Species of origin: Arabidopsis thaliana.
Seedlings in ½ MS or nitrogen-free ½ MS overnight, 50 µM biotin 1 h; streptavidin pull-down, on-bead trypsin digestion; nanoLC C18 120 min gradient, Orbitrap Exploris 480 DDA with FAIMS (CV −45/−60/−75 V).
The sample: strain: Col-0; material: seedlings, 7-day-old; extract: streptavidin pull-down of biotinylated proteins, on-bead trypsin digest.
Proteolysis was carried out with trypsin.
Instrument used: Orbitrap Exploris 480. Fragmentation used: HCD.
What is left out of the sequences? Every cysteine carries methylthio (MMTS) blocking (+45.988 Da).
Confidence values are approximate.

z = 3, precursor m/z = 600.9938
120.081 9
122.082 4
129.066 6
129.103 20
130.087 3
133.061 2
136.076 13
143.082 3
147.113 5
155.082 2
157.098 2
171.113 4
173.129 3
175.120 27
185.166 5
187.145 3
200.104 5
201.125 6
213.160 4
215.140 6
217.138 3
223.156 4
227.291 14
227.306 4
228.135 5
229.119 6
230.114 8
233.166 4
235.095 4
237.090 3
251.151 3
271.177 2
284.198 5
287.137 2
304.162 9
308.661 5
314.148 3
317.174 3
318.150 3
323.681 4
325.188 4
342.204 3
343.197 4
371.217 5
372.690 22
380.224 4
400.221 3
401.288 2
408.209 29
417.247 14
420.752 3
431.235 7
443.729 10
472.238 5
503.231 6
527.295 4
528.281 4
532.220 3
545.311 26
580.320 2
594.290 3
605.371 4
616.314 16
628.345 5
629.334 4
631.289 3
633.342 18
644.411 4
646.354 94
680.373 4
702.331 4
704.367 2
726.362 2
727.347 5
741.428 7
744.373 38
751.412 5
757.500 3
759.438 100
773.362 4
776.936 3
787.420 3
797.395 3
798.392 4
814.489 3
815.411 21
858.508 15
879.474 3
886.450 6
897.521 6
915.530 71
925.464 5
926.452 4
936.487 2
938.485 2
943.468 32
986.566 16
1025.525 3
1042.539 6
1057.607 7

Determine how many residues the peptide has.
18 amino acid residues.

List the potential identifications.
IGIM[+15.9949]GGAQAAGVLTQIER - 99%

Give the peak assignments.
internal GA = 129.066, internal GV-CO = 129.103, internal AA = 143.082, internal GV = 157.098, b2 = 171.113, y1 = 175.120, internal VL-CO = 185.166, internal LT-CO = 187.145, internal AQ = 200.104, internal VL = 213.160, internal LT = 215.140, internal AGV = 228.135, internal TQ = 230.114, b3 = 284.198, y2-NH3 = 287.137, y2 = 304.162, internal GGAQ = 314.148, internal GIM[+15.9949] = 318.150, y5^2 = 323.681, internal LTQ-H2O = 325.188, internal LTQ = 343.197, y6-H2O^2 = 371.217, y6^2 = 380.224, y3-NH3 = 400.221, y3 = 417.247, y7-H2O^2 = 420.752, b4 = 431.235, y4-H2O = 527.295, y4-NH3 = 528.281, y4 = 545.311, b7 = 616.314, y5-H2O = 628.345, y5-NH3 = 629.334, y5 = 646.354, b8-CH4SO = 680.373, b8-H2O = 726.362, b8-NH3 = 727.347, y6-H2O = 741.428, b8 = 744.373, b9-CH4SO = 751.412, y6 = 759.438, a9 = 787.420, b9-H2O = 797.395, b9-NH3 = 798.392, b9 = 815.411, y7 = 858.508, b11-CH4SO = 879.474, b10 = 886.450, y8-H2O = 897.521, y8 = 915.530, b11-H2O = 925.464, b11-NH3 = 926.452, b11 = 943.468, y9 = 986.566, b12 = 1042.539, y10 = 1057.607

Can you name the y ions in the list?
y1, y2, y3, y4, y5, y6, y7, y8, y9 and y10.

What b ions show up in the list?
b2, b3, b4, b7, b8, b9, b10, b11 and b12.

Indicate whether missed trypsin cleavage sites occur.
None were missed.

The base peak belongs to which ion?
m/z 759.438: y6, the last 6 residues (LTQIER), charge 1+.